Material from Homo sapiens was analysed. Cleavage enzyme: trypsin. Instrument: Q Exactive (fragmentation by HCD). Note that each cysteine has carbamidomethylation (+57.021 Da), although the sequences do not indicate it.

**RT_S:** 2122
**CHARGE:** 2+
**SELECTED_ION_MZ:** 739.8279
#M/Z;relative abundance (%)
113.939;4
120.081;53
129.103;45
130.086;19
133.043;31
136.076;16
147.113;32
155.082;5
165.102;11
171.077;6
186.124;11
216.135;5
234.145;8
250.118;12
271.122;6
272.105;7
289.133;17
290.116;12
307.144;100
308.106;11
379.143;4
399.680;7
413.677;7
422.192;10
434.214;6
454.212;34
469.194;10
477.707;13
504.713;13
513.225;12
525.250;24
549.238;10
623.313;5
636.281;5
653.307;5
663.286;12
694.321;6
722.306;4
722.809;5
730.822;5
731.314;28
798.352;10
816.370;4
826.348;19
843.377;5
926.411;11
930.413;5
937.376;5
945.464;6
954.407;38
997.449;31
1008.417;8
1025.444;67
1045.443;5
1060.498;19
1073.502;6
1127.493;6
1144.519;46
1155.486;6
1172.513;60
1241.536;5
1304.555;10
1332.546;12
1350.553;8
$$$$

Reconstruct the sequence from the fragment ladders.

Precursor: m/z 739.8279; charge: 2+; neutral mass: 1477.641 Da.

y-ion ladder, read starting at the C-terminus, from H2O plus a proton (19.018):
y1 147.113: +128.095 = K
y2 307.144: +160.031 = C(+57.02)
y3 454.212: +147.068 = F
y4 525.250: +71.038 = A
y5 653.307: +128.057 = Q
y6 816.370: +163.063 = Y
y7 930.413: +114.043 = N
y8 1045.443: +115.030 = D
Last y -> MH+ (whole peptide): 433.21 = an unassigned stretch

The b-ion series, read from the N-terminus, with a start of 1.007 (one proton):
b ion 434.214: +433.207 = an unassigned stretch
b ion 549.238: +115.024 = D
b ion 663.286: +114.048 = N
b ion 826.348: +163.062 = Y
b ion 954.407: +128.059 = Q
b ion 1025.444: +71.037 = A
b ion 1172.513: +147.069 = F
b ion 1332.546: +160.033 = C(+57.02)
Taking water and the last b ion from MH+ leaves 128.09 = K

Putting the steps together: {433.207}DNYQAFCK. This is not a full sequence.

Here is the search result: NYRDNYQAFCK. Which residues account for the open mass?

- NYR: calculated 433.207, observed 433.207
The whole peptide comes to 1477.641 Da, against 1477.641 measured.

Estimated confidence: firm
Marked peaks: 147.113 -> y1 | 307.144 -> y2 | 454.212 -> y3 | 525.250 -> y4 | 653.307 -> y5 | 816.370 -> y6 | 930.413 -> y7 | 1045.443 -> y8 | 434.214 -> b3 | 549.238 -> b4 | 663.286 -> b5 | 826.348 -> b6 | 413.677 -> b6++ | 954.407 -> b7 | 477.707 -> b7++ | 1025.444 -> b8 | 513.225 -> b8++ | 1172.513 -> b9 | 1332.546 -> b10 | 129.103 -> y1-H2O | 130.086 -> y1-NH3 | 289.133 -> y2-H2O | 290.116 -> y2-NH3 | 636.281 -> y5-NH3 | 937.376 -> b7-NH3 | 469.194 -> b7-NH3++ | 1008.417 -> b8-NH3 | 504.713 -> b8-NH3++ | 1155.486 -> b9-NH3 | 250.118 -> a2 | 798.352 -> a6 | 926.411 -> a7 | 997.449 -> a8 | 1144.519 -> a9 | 1304.555 -> a10 | 730.822 -> precursor-H2O++ | 731.314 -> precursor-NH3++ | 308.106 -> FC internal | 379.143 -> AFC internal | 120.081 -> Imm-F | 133.043 -> Imm-C(cam) | 136.076 -> Imm-Y